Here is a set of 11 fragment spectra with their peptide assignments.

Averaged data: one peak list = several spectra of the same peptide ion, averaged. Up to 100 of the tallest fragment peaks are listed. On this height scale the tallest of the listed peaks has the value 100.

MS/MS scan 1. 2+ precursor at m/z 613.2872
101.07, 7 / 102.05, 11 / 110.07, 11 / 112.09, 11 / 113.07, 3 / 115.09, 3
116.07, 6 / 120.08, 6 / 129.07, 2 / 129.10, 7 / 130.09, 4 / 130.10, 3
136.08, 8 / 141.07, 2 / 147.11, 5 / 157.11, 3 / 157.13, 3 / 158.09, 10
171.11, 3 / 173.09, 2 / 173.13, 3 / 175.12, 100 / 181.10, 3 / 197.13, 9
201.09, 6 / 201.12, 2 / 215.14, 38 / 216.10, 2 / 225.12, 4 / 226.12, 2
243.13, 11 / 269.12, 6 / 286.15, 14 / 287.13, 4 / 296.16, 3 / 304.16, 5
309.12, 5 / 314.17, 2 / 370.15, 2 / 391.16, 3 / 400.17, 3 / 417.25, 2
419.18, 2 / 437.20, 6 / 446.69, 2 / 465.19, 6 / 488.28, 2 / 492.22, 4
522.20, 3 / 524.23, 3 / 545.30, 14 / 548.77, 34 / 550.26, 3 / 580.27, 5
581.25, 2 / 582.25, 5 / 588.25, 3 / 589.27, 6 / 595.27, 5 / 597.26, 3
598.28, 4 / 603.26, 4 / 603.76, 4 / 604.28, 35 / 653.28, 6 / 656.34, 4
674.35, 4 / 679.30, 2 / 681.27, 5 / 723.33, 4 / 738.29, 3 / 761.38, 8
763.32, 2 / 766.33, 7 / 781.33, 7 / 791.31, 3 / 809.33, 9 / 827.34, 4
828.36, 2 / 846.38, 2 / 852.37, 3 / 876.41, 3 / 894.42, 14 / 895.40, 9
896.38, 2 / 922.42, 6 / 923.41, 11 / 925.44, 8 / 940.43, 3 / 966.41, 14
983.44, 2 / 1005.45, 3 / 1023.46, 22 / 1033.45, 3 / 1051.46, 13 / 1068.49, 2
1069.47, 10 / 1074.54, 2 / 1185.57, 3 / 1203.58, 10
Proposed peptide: ELAESEGAIER and a sodium ion in place of a proton (+21.982 Da), position not fixed by the fragments
Certainty: 99%
Fragment ions: y1 (175.12), y2 (304.16), y3 (417.25), y4 (488.28), y5 (545.30), y6 (674.35), y7 (761.38), y9 (983.44), y9^2+ (492.22), y10^2+ (548.77), b2 (243.13), b3 (314.17), b4 (465.19), b6 (681.27), b7 (738.29), b8 (809.33), b9 (922.42), b10 (1051.46), y1-H2O (157.11), y1-NH3 (158.09), y2-H2O (286.15), y2-NH3 (287.13), y6-H2O (656.34), y9-NH3 (966.41), b2-H2O (225.12), b3-H2O (296.16), b8-H2O (791.31), b10-H2O (1033.45), a1 (102.05), a2 (215.14), a4 (437.20), a6 (653.28), a8 (781.33), a9 (894.42), a10 (1023.46), p-H2O^2+ (604.28), int. GA-CO (101.07), int. GA (129.07), R-NH3 immonium (112.09)

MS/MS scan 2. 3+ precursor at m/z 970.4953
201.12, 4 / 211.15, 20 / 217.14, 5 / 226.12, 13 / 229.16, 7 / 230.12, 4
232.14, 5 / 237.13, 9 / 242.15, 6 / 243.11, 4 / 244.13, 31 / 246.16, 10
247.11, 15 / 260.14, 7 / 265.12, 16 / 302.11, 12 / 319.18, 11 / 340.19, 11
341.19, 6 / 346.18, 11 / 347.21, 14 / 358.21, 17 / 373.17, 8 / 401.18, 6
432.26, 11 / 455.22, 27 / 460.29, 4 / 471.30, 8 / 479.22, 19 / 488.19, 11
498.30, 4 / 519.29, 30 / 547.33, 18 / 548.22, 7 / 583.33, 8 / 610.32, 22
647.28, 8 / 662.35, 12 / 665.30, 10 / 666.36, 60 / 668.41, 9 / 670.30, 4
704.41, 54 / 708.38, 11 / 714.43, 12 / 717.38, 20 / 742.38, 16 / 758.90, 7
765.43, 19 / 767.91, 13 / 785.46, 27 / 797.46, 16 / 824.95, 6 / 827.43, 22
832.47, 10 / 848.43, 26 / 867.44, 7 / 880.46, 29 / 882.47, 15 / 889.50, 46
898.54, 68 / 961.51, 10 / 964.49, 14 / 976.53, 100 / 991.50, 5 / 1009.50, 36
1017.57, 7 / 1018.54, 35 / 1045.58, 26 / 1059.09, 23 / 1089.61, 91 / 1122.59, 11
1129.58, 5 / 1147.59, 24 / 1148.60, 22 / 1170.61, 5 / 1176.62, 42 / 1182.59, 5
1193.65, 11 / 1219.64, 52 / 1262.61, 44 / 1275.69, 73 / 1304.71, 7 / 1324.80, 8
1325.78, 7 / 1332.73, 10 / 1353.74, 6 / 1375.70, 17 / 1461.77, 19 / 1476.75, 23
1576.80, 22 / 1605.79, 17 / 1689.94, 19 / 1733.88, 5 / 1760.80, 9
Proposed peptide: VVREALETFMKETIDEGLWDTLSAR
Certainty: 99%
Mods: none; Stretches of unproven order: V1-L6, T8-F9, T21-S23, A24-R25
Fragment ions: y2 (246.16), y5 (547.33), y6 (662.35), y7 (848.43), y8 (961.51), y9 (1018.54), y10 (1147.59), y11 (1262.61), y12 (1375.70), y13 (1476.75), y14 (1605.79), y15 (1733.88), y15^2+ (867.44), b6 (668.41), b7 (797.46), b9 (1045.58), b10 (1176.62), b11 (1304.71), b12^2+ (717.38), b13^2+ (767.91), y10-H2O (1129.58), b12-H2O^2+ (708.38), b13-H2O^2+ (758.90), p-H2O^3+ (964.49), y10 iso1 (1148.60)

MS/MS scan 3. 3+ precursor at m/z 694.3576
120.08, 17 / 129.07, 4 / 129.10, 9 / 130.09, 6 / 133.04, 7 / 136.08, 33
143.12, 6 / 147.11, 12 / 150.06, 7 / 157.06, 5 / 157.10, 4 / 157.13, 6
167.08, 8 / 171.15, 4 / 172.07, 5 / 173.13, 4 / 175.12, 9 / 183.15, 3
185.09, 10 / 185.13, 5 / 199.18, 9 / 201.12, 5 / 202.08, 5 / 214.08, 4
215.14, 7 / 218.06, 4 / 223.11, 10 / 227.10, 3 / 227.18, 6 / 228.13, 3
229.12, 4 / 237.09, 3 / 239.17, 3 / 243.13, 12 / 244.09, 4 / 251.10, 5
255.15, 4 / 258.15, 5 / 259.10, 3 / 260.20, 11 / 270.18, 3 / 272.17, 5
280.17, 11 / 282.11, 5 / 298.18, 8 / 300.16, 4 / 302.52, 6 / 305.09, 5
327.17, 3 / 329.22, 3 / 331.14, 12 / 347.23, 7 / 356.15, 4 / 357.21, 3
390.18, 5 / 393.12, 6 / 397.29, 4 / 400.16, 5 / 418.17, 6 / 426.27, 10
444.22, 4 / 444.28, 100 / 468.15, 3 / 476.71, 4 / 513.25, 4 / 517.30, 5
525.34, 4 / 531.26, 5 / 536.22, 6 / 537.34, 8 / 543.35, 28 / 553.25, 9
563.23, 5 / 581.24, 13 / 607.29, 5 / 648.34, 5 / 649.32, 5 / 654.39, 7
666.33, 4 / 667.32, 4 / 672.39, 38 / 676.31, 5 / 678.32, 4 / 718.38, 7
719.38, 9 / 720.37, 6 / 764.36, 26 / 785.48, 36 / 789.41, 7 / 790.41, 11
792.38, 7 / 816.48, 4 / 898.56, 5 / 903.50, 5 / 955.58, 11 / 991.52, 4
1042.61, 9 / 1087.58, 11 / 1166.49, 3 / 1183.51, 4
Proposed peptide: YSC(cam)GLIGNSSSGLIEVPSLK
Certainty: 99%
Mods: carbamidomethylation on C3; Stretches of unproven order: Y1-S2, C3-G4, I6-S10
Fragment ions: y1 (147.11), y2 (260.20), y3 (347.23), y4 (444.28), y5 (543.35), y6 (672.39), y7 (785.48), y8 (898.56), y9 (955.58), y10 (1042.61), b2 (251.10), b4 (468.15), b5 (581.24), b12 (1183.51), y1-H2O (129.10), y1-NH3 (130.09), y3-H2O (329.22), y4-H2O (426.27), y5-H2O (525.34), y6-H2O (654.39), b3-H2O (393.12), b5-H2O (563.23), b6-H2O (676.31), b12-NH3 (1166.49), a2 (223.11), a5 (553.25), int. PS-CO (157.10), int. PS-H2O (167.08), int. GN (172.07), int. SL-CO (173.13), int. PS (185.09), int. LI-CO (199.18), int. SL (201.12), int. NS (202.08), int. IE-CO (215.14), int. C(cam)G (218.06), int. LI (227.18), int. EV (229.12), int. IE (243.13), int. SGL (258.15), int. GNS (259.10), int. PSL-H2O (280.17), int. PSL (298.18), int. SC(cam)G (305.09), int. C(cam)GL (331.14), int. SC(cam)GL (418.17), C(cam) immonium (133.04), Y immonium (136.08)

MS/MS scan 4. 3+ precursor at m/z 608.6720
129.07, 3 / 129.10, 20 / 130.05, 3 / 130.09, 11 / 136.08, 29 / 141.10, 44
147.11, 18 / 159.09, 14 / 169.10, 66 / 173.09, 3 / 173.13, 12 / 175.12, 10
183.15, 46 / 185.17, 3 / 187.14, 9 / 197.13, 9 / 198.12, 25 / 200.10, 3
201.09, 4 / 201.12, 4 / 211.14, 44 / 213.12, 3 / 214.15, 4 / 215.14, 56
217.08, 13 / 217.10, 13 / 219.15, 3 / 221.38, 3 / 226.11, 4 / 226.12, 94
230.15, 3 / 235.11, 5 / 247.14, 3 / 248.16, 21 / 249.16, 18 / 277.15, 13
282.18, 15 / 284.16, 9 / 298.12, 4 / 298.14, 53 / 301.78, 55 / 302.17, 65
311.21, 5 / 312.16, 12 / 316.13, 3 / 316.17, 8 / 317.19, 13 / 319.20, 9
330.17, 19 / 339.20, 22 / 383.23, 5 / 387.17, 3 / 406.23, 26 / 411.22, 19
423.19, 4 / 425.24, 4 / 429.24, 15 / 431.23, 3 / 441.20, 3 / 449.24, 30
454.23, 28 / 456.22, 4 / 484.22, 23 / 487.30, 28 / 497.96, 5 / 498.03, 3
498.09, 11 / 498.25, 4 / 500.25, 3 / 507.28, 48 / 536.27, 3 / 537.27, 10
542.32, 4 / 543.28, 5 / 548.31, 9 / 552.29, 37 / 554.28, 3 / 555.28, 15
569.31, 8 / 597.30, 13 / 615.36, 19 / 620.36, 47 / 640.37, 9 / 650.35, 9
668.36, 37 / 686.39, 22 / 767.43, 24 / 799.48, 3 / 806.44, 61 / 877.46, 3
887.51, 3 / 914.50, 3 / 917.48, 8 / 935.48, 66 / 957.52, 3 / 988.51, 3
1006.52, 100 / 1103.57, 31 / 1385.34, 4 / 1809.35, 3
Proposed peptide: YLLGYSLGGTLAQGIAAR
Certainty: 90%
Mods: none; Stretches of unproven order: Y1-L2, L3-T10, G14-I15
Fragment ions: y1 (175.12), y3 (317.19), y5 (487.30), y6 (615.36), y7 (686.39), y8 (799.48), b2 (277.15), a2 (249.16), Y immonium (136.08)

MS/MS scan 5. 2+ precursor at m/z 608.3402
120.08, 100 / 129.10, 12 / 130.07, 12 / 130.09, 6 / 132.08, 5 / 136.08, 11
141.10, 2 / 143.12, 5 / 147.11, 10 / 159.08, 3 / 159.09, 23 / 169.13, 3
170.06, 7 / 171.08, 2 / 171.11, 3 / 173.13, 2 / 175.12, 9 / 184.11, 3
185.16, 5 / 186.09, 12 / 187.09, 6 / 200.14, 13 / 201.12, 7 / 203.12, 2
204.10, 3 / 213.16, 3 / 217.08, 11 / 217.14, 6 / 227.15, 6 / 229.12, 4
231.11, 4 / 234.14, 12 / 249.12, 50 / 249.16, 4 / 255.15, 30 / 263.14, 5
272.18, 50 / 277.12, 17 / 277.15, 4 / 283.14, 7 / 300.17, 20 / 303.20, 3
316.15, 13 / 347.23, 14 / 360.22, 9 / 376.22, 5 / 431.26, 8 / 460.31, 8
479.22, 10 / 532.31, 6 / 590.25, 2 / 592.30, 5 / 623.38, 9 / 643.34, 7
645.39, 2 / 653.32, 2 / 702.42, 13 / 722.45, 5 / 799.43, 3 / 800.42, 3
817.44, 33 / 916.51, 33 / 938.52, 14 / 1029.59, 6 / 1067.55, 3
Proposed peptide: WLVN(deam)GLTAGGVK
Certainty: 99%
Mods: deamidation on N4; Stretches of unproven order: G10-V11
Fragment ions: y1 (147.11), y3 (303.20), y4 (360.22), y5 (431.26), y6 (532.31), y7 (645.39), y8 (702.42), y9 (817.44), y10 (916.51), y11 (1029.59), b2 (300.17), y1-H2O (129.10), y1-NH3 (130.09), y9-H2O (799.43), y9-NH3 (800.42), a2 (272.18), int. AGG (186.09), W immonium (159.09)

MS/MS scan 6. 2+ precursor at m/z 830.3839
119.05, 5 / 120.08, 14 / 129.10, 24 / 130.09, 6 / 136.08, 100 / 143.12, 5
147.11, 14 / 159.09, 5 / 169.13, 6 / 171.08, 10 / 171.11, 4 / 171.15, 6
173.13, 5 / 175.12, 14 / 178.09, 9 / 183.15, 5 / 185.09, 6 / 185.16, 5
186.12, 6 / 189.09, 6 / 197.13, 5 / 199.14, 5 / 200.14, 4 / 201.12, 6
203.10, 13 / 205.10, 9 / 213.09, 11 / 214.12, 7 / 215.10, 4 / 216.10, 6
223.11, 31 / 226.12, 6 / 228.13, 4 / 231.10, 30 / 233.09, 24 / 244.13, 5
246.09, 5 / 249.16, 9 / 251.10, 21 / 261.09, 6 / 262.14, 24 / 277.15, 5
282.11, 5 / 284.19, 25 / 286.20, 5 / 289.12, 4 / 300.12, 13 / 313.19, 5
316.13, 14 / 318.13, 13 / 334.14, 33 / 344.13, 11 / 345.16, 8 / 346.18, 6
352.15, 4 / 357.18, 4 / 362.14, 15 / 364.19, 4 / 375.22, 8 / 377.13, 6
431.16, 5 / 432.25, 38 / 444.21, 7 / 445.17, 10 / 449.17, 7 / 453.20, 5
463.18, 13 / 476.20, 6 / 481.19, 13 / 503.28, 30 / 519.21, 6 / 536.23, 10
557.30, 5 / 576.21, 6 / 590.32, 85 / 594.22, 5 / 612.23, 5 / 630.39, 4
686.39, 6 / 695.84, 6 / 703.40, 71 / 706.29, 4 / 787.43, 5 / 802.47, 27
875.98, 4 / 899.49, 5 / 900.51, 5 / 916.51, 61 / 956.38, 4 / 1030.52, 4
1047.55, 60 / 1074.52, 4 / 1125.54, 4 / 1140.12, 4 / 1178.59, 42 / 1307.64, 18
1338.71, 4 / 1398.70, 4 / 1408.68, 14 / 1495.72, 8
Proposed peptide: YSTEMMN(deam)VISAGLDK
Certainty: 99%
Mods: deamidation on N7; Stretches of unproven order: Y1-S2, M6-N7
Fragment ions: y1 (147.11), y2 (262.14), y3 (375.22), y4 (432.25), y5 (503.28), y6 (590.32), y7 (703.40), y8 (802.47), b2 (251.10), b3 (352.15), b4 (481.19), b5 (612.23), y1-H2O (129.10), y1-NH3 (130.09), y2-H2O (244.13), y9-H2O (899.49), y10-H2O (1030.52), b2-H2O (233.09), b3-H2O (334.14), b4-H2O (463.18), b5-H2O (594.22), a2 (223.11), a4 (453.20), int. GL-CO (143.12), int. ST-H2O (171.08), int. GL (171.11), int. IS-CO (173.13), int. ST (189.09), int. IS (201.12), int. TE-CO (203.10), int. TE-H2O (213.09), int. N(deam)V (215.10), int. SAG (216.10), int. TE (231.10), int. EM (261.09), int. STE-H2O (300.12), int. STE (318.13), int. TEM-H2O (344.13), int. AGLD (357.18), int. TEM (362.14), int. STEM (449.17), Y immonium (136.08)

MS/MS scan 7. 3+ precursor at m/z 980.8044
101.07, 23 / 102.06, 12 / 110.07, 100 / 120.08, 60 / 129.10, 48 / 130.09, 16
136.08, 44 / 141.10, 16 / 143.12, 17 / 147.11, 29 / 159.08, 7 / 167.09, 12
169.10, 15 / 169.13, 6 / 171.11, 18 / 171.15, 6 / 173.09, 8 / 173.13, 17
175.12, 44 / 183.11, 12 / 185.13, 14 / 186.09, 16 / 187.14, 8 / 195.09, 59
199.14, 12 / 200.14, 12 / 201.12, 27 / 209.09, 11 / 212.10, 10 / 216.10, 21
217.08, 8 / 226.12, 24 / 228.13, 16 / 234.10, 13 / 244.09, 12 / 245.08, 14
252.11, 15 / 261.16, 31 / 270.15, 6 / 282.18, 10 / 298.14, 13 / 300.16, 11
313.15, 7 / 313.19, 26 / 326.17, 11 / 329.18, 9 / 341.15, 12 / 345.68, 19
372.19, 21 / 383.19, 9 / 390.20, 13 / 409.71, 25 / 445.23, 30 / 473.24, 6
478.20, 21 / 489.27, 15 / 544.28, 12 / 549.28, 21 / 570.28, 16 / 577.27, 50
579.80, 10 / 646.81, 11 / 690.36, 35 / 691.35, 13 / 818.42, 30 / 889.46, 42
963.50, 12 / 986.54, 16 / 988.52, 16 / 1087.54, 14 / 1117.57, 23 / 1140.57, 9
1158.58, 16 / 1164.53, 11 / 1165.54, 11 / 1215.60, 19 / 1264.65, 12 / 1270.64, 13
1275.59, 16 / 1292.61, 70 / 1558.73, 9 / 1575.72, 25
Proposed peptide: HGGPEVLQAVEFTPADPAENEIQVENK with a sodium ion in place of a proton (+21.982 Da) (unlocalised)
Certainty: 99%
Fragment ions: y1 (147.11), y2 (261.16), y3 (390.20), y4 (489.27), y11 (1292.61), y11^2+ (646.81), y14 (1575.72), b2 (195.09), b3 (252.11), b5 (478.20), b6 (577.27), b7 (690.36), b7^2+ (345.68), b8 (818.42), b8^2+ (409.71), b9 (889.46), b9^2+ (445.23), b10 (988.52), b11 (1117.57), y1-H2O (129.10), y1-NH3 (130.09), y3-H2O (372.19), y11-NH3 (1275.59), b3-H2O (234.10), a2 (167.09), a6 (549.28), int. PA-CO (141.10), int. AV-CO (143.12), int. PA (169.10), int. AV (171.11), int. QV-CO (200.14), int. GGP (212.10), int. EN-CO (216.10), int. QV (228.13), int. EN (244.09), int. TPA (270.15), int. PAE (298.14), int. AVE (300.16), int. LQA (313.19), int. PEV (326.17), int. GGPE (341.15), int. GPEV (383.19), Q immonium (101.07), E immonium (102.06), H immonium (110.07), F immonium (120.08), b7 iso1 (691.35)

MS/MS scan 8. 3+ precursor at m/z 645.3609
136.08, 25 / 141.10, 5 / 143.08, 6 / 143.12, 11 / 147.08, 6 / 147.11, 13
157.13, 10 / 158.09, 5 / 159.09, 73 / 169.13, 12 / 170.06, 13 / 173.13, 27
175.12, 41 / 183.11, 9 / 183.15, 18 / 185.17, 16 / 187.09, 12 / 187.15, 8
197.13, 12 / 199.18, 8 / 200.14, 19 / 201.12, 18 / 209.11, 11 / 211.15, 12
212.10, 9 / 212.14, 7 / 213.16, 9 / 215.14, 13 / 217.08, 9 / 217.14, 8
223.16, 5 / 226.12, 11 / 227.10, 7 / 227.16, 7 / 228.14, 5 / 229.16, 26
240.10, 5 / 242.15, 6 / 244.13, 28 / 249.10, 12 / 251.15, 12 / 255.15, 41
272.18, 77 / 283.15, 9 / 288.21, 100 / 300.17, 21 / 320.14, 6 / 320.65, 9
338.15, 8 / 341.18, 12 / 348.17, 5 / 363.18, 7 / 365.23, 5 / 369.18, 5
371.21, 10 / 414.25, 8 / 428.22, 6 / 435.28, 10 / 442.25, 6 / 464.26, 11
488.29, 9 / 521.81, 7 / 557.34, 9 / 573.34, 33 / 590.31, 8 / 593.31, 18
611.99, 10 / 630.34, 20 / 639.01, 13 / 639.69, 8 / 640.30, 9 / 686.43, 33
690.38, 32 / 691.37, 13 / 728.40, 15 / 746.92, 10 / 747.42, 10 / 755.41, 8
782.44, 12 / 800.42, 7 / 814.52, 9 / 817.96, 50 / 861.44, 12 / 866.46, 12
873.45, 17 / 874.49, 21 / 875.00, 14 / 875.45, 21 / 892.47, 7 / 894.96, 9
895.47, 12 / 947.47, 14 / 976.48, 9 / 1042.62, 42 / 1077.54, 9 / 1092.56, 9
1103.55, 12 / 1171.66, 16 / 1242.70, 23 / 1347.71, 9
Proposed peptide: WLAAIHAEPMKLGLDLR
Certainty: 99%
Mods: none; Stretches of unproven order: W1-L2, P9-M10, G13-D15
Fragment ions: y1 (175.12), y2 (288.21), y5 (573.34), y6 (686.43), y7 (814.52), y9 (1042.62), y9^2+ (521.81), y10 (1171.66), y11 (1242.70), y12^2+ (690.38), y13^2+ (746.92), y14^2+ (782.44), y15^2+ (817.96), b2 (300.17), b3 (371.21), b4 (442.25), b8 (892.47), y1-NH3 (158.09), a2 (272.18), a4 (414.25), p-NH3^3+ (639.69), int. AA (143.08), int. HA (209.11), int. IH-CO (223.16), int. EP (227.10), int. IH (251.15), int. HAE-H2O (320.14), int. HAE (338.15), W immonium (159.09), y13^2+ iso1 (747.42)

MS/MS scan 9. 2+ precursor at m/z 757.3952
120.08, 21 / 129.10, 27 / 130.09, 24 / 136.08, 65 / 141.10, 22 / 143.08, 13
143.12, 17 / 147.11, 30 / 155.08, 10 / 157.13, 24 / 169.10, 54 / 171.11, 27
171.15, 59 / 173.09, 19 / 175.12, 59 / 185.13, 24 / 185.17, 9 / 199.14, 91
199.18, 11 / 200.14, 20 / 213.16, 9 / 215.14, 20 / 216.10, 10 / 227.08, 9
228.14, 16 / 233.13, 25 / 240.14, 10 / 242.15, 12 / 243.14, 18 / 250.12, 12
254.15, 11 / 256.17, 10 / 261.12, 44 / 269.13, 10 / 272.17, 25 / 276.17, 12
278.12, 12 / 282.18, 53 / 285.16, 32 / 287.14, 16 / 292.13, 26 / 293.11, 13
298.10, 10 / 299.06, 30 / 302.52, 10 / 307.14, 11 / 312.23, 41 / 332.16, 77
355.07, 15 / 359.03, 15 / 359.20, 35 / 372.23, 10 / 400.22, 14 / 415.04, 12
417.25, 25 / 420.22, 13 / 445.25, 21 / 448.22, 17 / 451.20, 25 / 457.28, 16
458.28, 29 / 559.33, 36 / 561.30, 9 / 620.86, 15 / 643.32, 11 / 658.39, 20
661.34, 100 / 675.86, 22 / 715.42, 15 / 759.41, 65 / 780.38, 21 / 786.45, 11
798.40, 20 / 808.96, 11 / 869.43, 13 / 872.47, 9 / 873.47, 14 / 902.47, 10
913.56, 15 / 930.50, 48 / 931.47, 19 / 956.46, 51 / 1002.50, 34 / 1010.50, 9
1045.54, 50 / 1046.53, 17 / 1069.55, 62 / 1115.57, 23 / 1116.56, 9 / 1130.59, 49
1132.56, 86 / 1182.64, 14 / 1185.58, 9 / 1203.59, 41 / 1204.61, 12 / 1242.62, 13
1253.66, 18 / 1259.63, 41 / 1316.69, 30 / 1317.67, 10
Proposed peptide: YPAIISAHPIGSC(cam)K
Certainty: 99%
Mods: carbamidomethylation on C13; Stretches of unproven order: P9-I10, G11-S12
Fragment ions: y1 (147.11), y2 (307.14), y4 (451.20), y6 (661.34), y7 (798.40), y8 (869.43), y9 (956.46), y10 (1069.55), y11 (1182.64), y12 (1253.66), y13^2+ (675.86), b2 (261.12), b3 (332.16), b4 (445.25), y1-H2O (129.10), y1-NH3 (130.09), y6-H2O (643.32), y7-H2O (780.38), a2 (233.13), a4 (417.25), int. PAI (282.18), Y immonium (136.08)

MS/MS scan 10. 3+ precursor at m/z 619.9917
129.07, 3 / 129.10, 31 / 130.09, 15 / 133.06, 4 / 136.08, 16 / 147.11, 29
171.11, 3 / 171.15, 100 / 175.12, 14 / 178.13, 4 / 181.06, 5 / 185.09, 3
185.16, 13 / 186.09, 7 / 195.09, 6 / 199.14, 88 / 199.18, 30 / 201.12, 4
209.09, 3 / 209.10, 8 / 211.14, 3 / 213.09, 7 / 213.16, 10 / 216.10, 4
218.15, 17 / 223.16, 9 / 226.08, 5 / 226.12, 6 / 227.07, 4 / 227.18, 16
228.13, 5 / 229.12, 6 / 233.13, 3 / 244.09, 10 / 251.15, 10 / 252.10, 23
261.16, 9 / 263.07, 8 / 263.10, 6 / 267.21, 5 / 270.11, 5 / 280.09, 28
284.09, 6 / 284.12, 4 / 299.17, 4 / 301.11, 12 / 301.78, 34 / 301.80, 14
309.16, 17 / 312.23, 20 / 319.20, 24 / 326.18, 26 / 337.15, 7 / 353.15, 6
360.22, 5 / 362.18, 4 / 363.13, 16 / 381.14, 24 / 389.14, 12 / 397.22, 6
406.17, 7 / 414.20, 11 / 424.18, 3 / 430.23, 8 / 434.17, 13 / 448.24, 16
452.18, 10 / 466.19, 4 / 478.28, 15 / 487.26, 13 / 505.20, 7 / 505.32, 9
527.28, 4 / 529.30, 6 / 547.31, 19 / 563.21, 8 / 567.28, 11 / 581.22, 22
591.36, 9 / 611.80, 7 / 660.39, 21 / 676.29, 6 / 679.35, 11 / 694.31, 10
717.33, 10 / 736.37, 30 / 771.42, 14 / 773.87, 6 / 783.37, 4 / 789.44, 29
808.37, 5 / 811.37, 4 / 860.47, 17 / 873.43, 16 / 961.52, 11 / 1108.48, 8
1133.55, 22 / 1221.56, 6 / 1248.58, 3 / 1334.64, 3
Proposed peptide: VVILGQDPYHGPGQAHGL
Certainty: 99%
Mods: none; Stretches of unproven order: G5-Q6, P8-Y9, P12-Q14, H16-L18
Fragment ions: y3 (326.18), y4 (397.22), y7 (679.35), y8 (736.37), y9 (873.43), y11 (1133.55), y11^2+ (567.28), y12 (1248.58), y14^2+ (717.33), y15^2+ (773.87), b2 (199.14), b3 (312.23), y2-H2O (171.11), a2 (171.15), int. LGQ (299.17), int. GQD (301.11), int. LGQD (414.20), Y immonium (136.08)

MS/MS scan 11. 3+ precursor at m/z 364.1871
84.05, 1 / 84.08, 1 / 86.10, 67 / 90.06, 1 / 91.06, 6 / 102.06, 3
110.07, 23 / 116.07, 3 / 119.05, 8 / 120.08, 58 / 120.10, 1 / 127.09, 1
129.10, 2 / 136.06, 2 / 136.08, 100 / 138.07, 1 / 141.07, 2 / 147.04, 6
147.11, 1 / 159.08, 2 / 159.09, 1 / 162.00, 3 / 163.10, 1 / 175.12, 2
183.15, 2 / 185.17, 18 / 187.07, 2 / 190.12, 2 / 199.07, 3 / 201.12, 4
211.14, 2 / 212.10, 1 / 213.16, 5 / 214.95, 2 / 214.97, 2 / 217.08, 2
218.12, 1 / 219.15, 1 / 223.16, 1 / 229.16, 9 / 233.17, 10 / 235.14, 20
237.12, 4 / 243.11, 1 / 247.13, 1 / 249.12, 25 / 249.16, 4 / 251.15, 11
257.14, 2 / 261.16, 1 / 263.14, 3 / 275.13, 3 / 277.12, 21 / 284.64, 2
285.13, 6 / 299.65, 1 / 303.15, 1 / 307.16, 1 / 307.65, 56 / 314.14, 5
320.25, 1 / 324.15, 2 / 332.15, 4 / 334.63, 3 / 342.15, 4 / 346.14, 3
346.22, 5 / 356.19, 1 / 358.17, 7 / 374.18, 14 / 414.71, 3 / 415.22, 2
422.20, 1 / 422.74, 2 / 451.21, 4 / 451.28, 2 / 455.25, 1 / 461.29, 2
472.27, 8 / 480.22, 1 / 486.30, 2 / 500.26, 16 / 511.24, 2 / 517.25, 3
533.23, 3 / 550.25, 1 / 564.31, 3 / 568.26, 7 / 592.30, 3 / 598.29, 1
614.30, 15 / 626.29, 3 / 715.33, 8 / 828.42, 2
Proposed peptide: YVLFGHHFA
Certainty: 99%
Mods: none; Stretches of unproven order: Y1-V2
Fragment ions: y1 (90.06), y2 (237.12), y3 (374.18), y4 (511.24), y5 (568.26), y5^2+ (284.64), y6 (715.33), y6^2+ (358.17), y7 (828.42), y7^2+ (414.71), b2 (263.14), a2 (235.14), int. VL-CO (185.17), int. VL (213.16), int. LF-CO (233.17), int. HH-CO (247.13), int. HF-CO (257.14), int. LF (261.16), int. HH (275.13), int. HF (285.13), int. GHH (332.15), int. FGH (342.15), int. HHF (422.20), int. LFGH (455.25), L/I immonium (86.10), H immonium (110.07), F immonium (120.08), Y immonium (136.08), y7^2+ iso1 (415.22)

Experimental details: Species: Escherichia coli. Fragmentation technique: HCD.